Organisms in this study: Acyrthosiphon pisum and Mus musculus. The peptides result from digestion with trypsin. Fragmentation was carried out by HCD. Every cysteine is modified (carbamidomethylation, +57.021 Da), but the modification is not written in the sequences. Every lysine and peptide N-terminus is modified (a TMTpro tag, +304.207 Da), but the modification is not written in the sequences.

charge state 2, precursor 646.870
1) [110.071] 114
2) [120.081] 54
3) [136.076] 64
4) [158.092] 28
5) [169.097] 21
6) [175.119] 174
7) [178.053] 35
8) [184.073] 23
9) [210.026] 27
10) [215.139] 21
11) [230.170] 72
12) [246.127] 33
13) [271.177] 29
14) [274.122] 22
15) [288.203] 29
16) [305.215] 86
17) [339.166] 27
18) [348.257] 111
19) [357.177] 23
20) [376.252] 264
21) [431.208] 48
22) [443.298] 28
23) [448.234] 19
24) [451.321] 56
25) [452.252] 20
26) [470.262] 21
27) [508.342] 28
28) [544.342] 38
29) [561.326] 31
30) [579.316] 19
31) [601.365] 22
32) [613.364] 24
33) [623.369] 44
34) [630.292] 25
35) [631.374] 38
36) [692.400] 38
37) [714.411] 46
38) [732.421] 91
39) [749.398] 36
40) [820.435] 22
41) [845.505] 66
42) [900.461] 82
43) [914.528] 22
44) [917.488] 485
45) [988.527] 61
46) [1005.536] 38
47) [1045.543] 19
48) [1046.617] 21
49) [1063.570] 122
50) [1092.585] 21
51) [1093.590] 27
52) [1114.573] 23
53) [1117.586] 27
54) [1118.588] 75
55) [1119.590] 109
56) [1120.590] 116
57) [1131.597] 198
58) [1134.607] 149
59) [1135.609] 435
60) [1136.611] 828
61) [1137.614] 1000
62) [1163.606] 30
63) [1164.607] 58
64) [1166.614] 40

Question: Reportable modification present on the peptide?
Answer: No, nothing to report.

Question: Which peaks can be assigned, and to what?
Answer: 158.092 y1-NH3; 175.119 y1; 271.177 y2-NH3; 288.203 y2; 305.215 tag ion; 348.257 a1; 357.177 internal PAST; 376.252 b1; 431.208 y3-NH3; 448.234 y3; 470.262 internal PASTL; 544.342 b3; 613.364 b4-H2O; 630.292 internal PASTLC; 631.374 b4; 714.411 b5-H2O; 732.421 b5; 749.398 y6; 820.435 y7; 845.505 b6; 900.461 y8-NH3; 917.488 y8; 1005.536 b7

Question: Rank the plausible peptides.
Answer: APASTLCLR
Confidence in the match: almost certain, 99%

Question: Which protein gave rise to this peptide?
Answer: F-box/WD repeat-containing protein 11 (Fbxw11, Q5SRY7, Mus musculus), residues 478 to 486; number of other genes with the same peptide: 3.